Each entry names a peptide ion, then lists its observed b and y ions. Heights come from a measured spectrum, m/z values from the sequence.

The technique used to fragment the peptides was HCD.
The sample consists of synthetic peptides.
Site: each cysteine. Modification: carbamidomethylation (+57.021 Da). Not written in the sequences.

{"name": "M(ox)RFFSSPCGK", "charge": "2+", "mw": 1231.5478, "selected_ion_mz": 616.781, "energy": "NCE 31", "masses": [147.113, 204.134, 364.165, 461.218, 772.345, 929.419, 1029.428], "heights": [629, 1000, 143, 851, 890, 127, 371], "annotation": ["y1", "y2", "y3", "y4", "b6", "y8", "b8"]}

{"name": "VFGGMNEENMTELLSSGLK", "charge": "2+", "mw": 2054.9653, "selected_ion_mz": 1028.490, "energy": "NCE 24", "masses": [147.113, 247.144, 260.197, 304.166, 317.218, 361.187, 404.250, 491.282, 492.228, 604.366, 606.270, 717.451, 735.313, 782.880, 846.493, 848.400, 864.356, 876.911, 905.422, 947.541, 978.399, 978.956, 1078.581, 1109.439, 1192.624, 1210.487, 1321.667, 1339.529, 1450.709, 1452.613, 1564.752, 1695.793, 1752.814, 1809.836], "heights": [109, 195, 58, 80, 147, 141, 190, 1000, 215, 452, 153, 368, 169, 43, 345, 105, 109, 115, 791, 553, 110, 446, 474, 126, 742, 52, 884, 120, 566, 108, 754, 105, 61, 251], "annotation": ["y1", "b2", "y2", "b3", "y3", "b4", "y4", "y5", "b5", "y6", "b6", "y7", "b7", "y14++", "y8", "y15++", "b8", "y16++", "y17++", "y9", "b9", "y18++", "y10", "b10", "y11", "b11", "y12", "b12", "y13", "b13", "y14", "y15", "y16", "y17"]}

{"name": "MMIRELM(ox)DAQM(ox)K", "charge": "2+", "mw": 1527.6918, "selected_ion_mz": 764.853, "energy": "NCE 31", "masses": [147.113, 263.088, 294.148, 376.172, 422.207, 461.221, 493.244, 518.735, 532.273, 554.253, 608.271, 661.316, 699.333, 774.400, 921.435, 1036.462, 1107.500, 1235.558, 1382.594], "heights": [749, 293, 898, 63, 105, 64, 651, 506, 202, 200, 176, 219, 78, 335, 195, 1000, 544, 789, 109], "annotation": ["y1", "b2", "y2", "b3", "y3", "b7++", "y4", "b8++", "b4", "b9++", "y5", "b5", "y11++", "b6", "b7", "b8", "b9", "b10", "b11"]}

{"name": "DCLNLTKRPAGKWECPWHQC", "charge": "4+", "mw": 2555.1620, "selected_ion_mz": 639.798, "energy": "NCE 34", "masses": [179.048, 276.065, 307.107, 364.153, 389.149, 444.166, 444.168, 503.192, 630.245, 647.638, 685.333, 723.347, 727.298, 761.042, 887.329, 970.954, 1016.371, 1202.451], "heights": [1000, 966, 266, 66, 53, 594, 594, 49, 67, 49, 45, 44, 303, 34, 100, 71, 45, 26], "annotation": ["y1", "b2", "y2", "y5++", "b3", "y3", "y6++", "b4", "y4", "y15+++", "y16+++", "y17+++", "y5", "y18+++", "y6", "y15++", "y7", "y8"]}

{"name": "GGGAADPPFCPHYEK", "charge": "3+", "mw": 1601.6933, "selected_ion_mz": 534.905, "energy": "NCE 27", "masses": [115.050, 172.072, 243.109, 276.155, 314.146, 337.169, 417.184, 429.173, 439.219, 490.718, 539.245, 576.278, 587.771, 645.285, 673.330, 680.803, 716.322, 744.832, 770.347, 833.361, 930.377, 980.429, 1077.482, 1174.535], "heights": [14, 61, 71, 9, 46, 3, 5, 30, 15, 4, 44, 5, 1000, 71, 36, 25, 6, 8, 2, 17, 2, 14, 65, 11], "annotation": ["b2", "b3", "b4", "y2", "b5", "y5++", "y6++", "b6", "y3", "y7++", "y8++", "y4", "y9++", "y10++", "y5", "y11++", "y12++", "y13++", "b9", "y6", "b10", "y7", "y8", "y9"]}

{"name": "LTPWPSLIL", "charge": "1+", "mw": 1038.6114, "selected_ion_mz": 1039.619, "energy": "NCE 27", "masses": [245.186, 312.192, 358.270, 498.271, 542.355, 595.324, 728.434, 825.487, 926.535], "heights": [18, 25, 27, 53, 1000, 14, 62, 841, 68], "annotation": ["y2", "b3", "y3", "b4", "y5", "b5", "y6", "y7", "y8"]}

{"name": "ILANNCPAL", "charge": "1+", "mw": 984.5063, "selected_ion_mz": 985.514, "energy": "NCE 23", "masses": [300.192, 460.222, 526.298, 574.265, 686.329, 688.308, 759.345, 783.382, 854.419, 872.429], "heights": [143, 348, 219, 131, 1000, 157, 387, 48, 275, 49], "annotation": ["y3", "y4", "b5", "y5", "b6", "y6", "y7", "b7", "b8", "y8"]}

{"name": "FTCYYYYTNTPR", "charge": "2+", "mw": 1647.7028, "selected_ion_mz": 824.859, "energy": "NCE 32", "masses": [175.119, 249.123, 272.172, 373.219, 409.154, 457.722, 487.262, 572.217, 588.310, 700.801, 751.373, 914.437, 1077.500, 1240.563, 1400.594, 1501.642], "heights": [56, 184, 268, 95, 204, 3, 135, 53, 397, 5, 705, 1000, 905, 465, 250, 21], "annotation": ["y1", "b2", "y2", "y3", "b3", "y7++", "y4", "b4", "y5", "y10++", "y6", "y7", "y8", "y9", "y10", "y11"]}

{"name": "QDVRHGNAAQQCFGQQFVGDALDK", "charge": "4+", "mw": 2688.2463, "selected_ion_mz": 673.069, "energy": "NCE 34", "masses": [147.113, 244.093, 262.140, 343.161, 359.844, 375.224, 402.531, 404.196, 439.715, 446.261, 475.234, 499.262, 539.263, 561.288, 603.292, 618.309, 636.321, 683.307, 717.378, 742.846, 756.842, 785.352, 807.386, 849.382, 864.446, 878.423, 913.411, 949.460, 992.505, 1077.518, 1177.585], "heights": [404, 235, 329, 82, 56, 170, 78, 106, 267, 348, 443, 136, 475, 166, 627, 1000, 163, 449, 732, 82, 164, 260, 65, 200, 606, 106, 197, 285, 142, 154, 92], "annotation": ["y1", "b2", "y2", "b3", "b10+++", "y3", "b11+++", "b7++", "b8++", "y4", "b9++", "b4", "b10++", "y5", "b11++", "y6", "b5", "b12++", "y7", "y13++", "b13++", "b14++", "b7", "b15++", "y8", "b8", "b16++", "b9", "y9", "b10", "y11"]}

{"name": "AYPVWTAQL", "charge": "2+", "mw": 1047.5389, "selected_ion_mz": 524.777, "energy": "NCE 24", "masses": [132.102, 235.108, 260.160, 331.198, 332.160, 432.245, 617.308, 618.325, 718.356, 814.446], "heights": [1000, 274, 227, 157, 133, 125, 195, 145, 150, 473], "annotation": ["y1", "b2", "y2", "y3", "b3", "y4", "b5", "y5", "b6", "y7"]}

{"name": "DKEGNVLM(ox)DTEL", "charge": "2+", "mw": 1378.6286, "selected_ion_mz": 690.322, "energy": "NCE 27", "masses": [132.102, 244.129, 261.145, 362.192, 373.172, 378.698, 430.193, 452.216, 509.729, 544.236, 560.253, 624.255, 624.774, 643.305, 737.339, 756.389, 836.407, 903.424, 950.450, 1018.451, 1119.499, 1136.514, 1248.541], "heights": [479, 359, 285, 160, 211, 25, 104, 86, 119, 293, 743, 395, 389, 1000, 420, 955, 26, 664, 25, 499, 687, 67, 590], "annotation": ["y1", "b2", "y2", "y3", "b3", "b7++", "b4", "b8++", "b9++", "b5", "b10++", "y5", "b11++", "b6", "y6", "b7", "y7", "b8", "y8", "b9", "b10", "y10", "b11"]}

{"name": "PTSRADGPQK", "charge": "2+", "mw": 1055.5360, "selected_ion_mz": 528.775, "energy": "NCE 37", "masses": [147.113, 199.108, 343.167, 391.693, 429.246, 480.249, 628.305, 685.326, 858.443, 910.438, 959.490], "heights": [846, 250, 173, 199, 346, 165, 979, 1000, 330, 419, 197], "annotation": ["y1", "b2", "b7++", "b8++", "y4", "y9++", "b6", "b7", "y8", "b9", "y9"]}